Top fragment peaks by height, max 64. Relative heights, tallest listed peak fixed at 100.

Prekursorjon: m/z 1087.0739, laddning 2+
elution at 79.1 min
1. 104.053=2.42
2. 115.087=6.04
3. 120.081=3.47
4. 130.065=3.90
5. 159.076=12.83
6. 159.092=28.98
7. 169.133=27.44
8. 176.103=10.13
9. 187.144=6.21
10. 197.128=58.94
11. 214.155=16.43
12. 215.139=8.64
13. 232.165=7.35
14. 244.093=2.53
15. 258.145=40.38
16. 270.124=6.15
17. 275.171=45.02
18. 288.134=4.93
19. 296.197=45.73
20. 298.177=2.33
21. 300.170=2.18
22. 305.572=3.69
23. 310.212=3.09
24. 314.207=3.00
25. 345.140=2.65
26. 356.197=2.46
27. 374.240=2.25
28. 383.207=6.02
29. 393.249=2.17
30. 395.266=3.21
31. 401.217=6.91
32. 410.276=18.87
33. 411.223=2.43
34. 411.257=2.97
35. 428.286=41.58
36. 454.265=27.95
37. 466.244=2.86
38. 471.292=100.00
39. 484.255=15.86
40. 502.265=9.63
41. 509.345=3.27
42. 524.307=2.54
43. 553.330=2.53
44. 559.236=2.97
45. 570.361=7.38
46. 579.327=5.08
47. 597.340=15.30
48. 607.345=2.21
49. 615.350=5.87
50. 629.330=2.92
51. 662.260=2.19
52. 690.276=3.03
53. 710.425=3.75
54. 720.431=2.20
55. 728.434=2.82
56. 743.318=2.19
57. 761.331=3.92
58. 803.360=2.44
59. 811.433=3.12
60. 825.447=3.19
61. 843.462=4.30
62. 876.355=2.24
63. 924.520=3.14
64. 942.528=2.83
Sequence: TLWTILDVTDQMWVPVVR[+0.9840] (confidence 0.90)
Formula: C101H157N23O28S
Calculated monoisotopic mass: 2172.1289 Da
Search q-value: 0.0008
Source protein: Phosphoglycerate mutase 2 (Pgam2, O70250)
Protein positions: 66-83
Protein's organism: Mus musculus
Measured neutral mass: 2172.133 Da
Order not shown by the fragments: T1-L2, T9-W13
Peak assignments: 104.05 -> imm M | 159.08 -> y1-NH3+ | 159.09 -> imm W | 176.10 -> y1+ | 187.14 -> a2+ | 197.13 -> b2-H2O+ | 215.14 -> b2+ | 244.09 -> int DQ | 258.15 -> y2-NH3+ | 270.12 -> int WT-H2O | 275.17 -> y2+ | 288.13 -> int WT | 296.20 -> int VPV | 300.17 -> int LW | 345.14 -> int TDQ | 374.24 -> y3+ | 383.21 -> b3-H2O+ | 395.27 -> int VPVV | 401.22 -> b3+ | 454.27 -> y4-NH3+ | 471.29 -> y4+ | 484.26 -> b4-H2O+ | 502.27 -> b4+ | 553.33 -> y5-NH3+ | 570.36 -> y5+ | 597.34 -> b5-H2O+ | 615.35 -> b5+ | 710.43 -> b6-H2O+ | 728.43 -> b6+ | 825.45 -> b7-H2O+ | 843.46 -> b7+ | 924.52 -> b8-H2O+ | 942.53 -> b8+

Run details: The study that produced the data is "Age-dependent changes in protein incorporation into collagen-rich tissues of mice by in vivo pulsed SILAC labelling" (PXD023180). The origin of the sample is Mus musculus. Sample details: treatment: pulsed SILAC heavy lysine diet. Digestion of the proteins employed trypsin. The experiment used HCD for fragmentation.